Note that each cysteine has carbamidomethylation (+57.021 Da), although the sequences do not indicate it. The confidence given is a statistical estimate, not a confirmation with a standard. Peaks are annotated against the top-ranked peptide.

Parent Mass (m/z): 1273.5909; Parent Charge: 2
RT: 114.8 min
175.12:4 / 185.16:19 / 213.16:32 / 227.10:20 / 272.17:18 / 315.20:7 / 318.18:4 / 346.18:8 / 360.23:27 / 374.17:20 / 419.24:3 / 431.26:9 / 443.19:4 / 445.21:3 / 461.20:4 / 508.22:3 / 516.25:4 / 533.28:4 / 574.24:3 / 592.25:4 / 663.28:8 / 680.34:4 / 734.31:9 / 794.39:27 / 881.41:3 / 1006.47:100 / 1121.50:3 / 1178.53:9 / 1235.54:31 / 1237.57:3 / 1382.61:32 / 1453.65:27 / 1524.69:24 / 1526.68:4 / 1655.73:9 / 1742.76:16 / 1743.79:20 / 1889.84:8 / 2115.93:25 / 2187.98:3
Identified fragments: y1 at 175.12 | y2 at 272.17 | y3 at 419.24 | y4 at 533.28 | y6 at 794.39 | y8 at 1006.47 | y9 at 1121.50 | y10 at 1178.53 | y11 at 1235.54 | y12 at 1382.61 | y13 at 1453.65 | y14 at 1524.69 | y15 at 1655.73 | y16 at 1742.76 | y17 at 1889.84 | y19 at 2115.93 | b2 at 213.16 | b3 at 360.23 | b4 at 431.26 | a2 at 185.16 | int. PE at 227.10 | int. VFA at 318.18 | int. PEF at 374.17 | int. FAPE at 445.21 | int. PEFS at 461.20 | int. PEFSMA at 663.28
Peptide call: LVFAPEFSMAAFGGDPDNFNFPR
Confidence: 0.99
PTMs: none | Monoisotopic mass: 2545.1736 Da | Mass error: -2.5 ppm | Matched intensity: 86% | Source protein: Dipeptidyl-peptidase (MXAN_0870, Q1DDZ2) | Protein's organism: Myxococcus xanthus | Residues whose order the peaks leave open: L1-V2, P5-E6, P16-D17, N18-F19

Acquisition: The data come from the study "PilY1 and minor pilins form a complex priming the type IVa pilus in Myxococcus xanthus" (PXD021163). The sample is from Myxococcus xanthus DK 1622. Conditions of this sample: strain: DK1622 derivative. The protease here was trypsin. Instrument: Q Exactive.